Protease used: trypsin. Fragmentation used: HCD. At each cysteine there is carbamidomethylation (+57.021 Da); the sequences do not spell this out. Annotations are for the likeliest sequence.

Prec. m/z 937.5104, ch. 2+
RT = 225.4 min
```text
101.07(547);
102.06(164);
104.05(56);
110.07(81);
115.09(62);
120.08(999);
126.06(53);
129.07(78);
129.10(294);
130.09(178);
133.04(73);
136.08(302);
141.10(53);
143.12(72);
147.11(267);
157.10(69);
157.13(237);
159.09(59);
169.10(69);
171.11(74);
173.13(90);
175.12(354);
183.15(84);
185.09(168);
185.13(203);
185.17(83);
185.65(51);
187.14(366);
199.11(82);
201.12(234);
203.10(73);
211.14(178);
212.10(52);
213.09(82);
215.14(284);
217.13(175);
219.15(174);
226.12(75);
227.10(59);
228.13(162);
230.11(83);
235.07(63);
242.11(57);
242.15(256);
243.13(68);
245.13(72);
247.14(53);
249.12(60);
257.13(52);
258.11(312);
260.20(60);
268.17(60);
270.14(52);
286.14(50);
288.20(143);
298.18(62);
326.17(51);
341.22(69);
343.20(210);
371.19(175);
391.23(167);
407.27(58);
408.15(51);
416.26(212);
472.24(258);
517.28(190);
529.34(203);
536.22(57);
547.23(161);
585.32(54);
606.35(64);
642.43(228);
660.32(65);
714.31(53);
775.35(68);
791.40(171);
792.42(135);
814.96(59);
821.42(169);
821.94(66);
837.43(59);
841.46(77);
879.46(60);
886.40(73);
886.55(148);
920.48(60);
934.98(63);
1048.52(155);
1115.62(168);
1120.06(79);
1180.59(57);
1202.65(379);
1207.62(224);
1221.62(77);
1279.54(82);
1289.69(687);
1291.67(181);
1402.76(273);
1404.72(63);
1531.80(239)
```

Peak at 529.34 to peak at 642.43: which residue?
A residue mass of 113.08, that of leucine or isoleucine (L/I), matches the observed gap of 113.09.

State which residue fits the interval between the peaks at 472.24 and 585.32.
It works out to 113.08, which fits leucine or isoleucine (L/I) (residue mass 113.08).

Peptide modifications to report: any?
No, none to report.

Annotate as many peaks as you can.
y1 +R (175.12) | y2 +L (288.20) | y3 +Q (416.26) | y4 +L (529.34) | y5 +L (642.43) | y7 +ML (886.55) | y9 +ND (1115.62) | y10 +S (1202.65) | y11 +S (1289.69) | y12 +L (1402.76) | y13 +E (1531.80) | b2 +TL (215.14) | b3 +Q (343.20) | b4 +E (472.24) | b5 +L (585.32) | y14-H2O++ (821.42) | y14-NH3++ (821.94) | b3-NH3 (326.17) | a2 (187.14) | internal LQE (371.19) | Imm-Q (101.07) | Imm-E (102.06) | Imm-M (104.05)

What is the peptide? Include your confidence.
TLQELSSNDMLLLQLR
Match confidence: 99%

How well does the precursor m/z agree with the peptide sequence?
Compared with the calculated m/z (937.5062), the error amounts to +4.5 ppm.

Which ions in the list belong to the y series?
y1, y2, y3, y4, y5, y7, y9, y10, y11, y12 and y13.

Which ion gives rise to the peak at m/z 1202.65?
The m/z 1202.65 peak is y10, meaning the last 10 residues (SNDMLLLQLR), charge 1+.

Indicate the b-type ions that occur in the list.
b2, b3, b4 and b5.